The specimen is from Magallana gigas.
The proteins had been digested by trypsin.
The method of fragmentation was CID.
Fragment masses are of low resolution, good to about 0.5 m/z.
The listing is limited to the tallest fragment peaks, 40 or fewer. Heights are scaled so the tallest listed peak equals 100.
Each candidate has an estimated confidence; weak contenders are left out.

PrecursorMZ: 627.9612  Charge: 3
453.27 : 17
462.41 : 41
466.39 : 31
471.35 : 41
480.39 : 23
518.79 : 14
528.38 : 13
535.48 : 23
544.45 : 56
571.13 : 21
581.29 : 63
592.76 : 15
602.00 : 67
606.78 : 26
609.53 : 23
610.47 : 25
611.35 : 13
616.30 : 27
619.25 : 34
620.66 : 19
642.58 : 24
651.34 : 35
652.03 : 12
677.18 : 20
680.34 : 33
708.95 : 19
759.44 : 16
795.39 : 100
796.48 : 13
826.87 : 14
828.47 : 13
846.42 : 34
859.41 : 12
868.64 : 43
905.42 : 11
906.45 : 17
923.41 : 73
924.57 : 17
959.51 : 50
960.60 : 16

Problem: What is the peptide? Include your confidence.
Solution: {"MVERGDASIQDVDTAM(+15.99)K": "99%"}

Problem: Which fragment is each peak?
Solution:
  462.41 y8^2+
  466.39 y4
  480.39 b9^2+
  518.79 y9^2+
  535.48 b10-18^2+
  544.45 b10^2+
  581.29 y5
  592.76 b11-18^2+
  602.00 b11^2+
  651.34 b12^2+
  680.34 y6
  708.95 b13^2+
  759.44 b7 or b14^2+
  795.39 y7
  796.48 y7 M+1
  826.87 y15^2+
  846.42 b8
  859.41 b16-18^2+
  868.64 b16^2+
  905.42 y8-18
  906.45 y8-17
  923.41 y8
  924.57 y8 M+1
  959.51 b9
  960.60 b9 M+1

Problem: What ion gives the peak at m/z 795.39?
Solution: m/z 795.39 = y7; the last 7 residues (DVDTAMK), charge 1+.

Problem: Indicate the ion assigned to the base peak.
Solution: m/z: 795.39 | Ion: y7 | Description: the last 7 residues (DVDTAMK), charge 1+

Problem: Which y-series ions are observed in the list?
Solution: y4, y5, y6, y7, y8, y9 and y15.